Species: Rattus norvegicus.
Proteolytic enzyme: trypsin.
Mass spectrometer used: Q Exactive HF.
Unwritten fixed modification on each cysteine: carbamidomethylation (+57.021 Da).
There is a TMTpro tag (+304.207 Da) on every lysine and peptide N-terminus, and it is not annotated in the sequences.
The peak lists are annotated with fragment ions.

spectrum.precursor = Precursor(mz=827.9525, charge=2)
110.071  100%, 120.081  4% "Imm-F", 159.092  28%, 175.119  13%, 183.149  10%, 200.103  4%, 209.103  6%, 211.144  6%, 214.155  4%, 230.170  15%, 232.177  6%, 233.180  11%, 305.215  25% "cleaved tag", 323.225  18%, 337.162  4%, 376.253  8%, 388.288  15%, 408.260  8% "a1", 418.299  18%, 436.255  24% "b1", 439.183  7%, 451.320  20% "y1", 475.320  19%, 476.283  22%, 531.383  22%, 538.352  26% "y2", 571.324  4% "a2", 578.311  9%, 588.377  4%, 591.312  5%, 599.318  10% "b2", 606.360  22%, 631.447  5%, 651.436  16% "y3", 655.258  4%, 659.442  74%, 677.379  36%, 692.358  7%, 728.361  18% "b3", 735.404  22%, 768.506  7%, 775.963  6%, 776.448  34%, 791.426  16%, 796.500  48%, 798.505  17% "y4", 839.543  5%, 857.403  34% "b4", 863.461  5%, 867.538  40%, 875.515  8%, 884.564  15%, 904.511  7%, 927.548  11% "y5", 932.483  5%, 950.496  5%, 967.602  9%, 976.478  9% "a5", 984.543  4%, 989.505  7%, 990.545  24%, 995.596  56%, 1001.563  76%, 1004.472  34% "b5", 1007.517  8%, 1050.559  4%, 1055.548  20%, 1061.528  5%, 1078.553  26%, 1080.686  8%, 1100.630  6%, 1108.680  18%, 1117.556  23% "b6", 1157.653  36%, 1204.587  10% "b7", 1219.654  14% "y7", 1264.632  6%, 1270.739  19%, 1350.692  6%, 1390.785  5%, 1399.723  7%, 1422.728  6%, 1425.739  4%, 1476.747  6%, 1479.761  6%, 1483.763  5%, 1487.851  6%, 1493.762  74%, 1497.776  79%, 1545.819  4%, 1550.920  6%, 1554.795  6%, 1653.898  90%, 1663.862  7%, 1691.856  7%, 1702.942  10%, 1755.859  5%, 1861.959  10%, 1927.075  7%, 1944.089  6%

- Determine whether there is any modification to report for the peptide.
  No modifications to list.

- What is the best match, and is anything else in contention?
  MYEEFLSK (99%)

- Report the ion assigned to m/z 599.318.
  m/z 599.318 is identified as b2, representing the first 2 residues (MY), charge 1+.

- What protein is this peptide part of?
  cAMP-dependent protein kinase type I-alpha regulatory subunit (Prkar1a, P09456), residues 245 to 252 (shared; other genes: 2).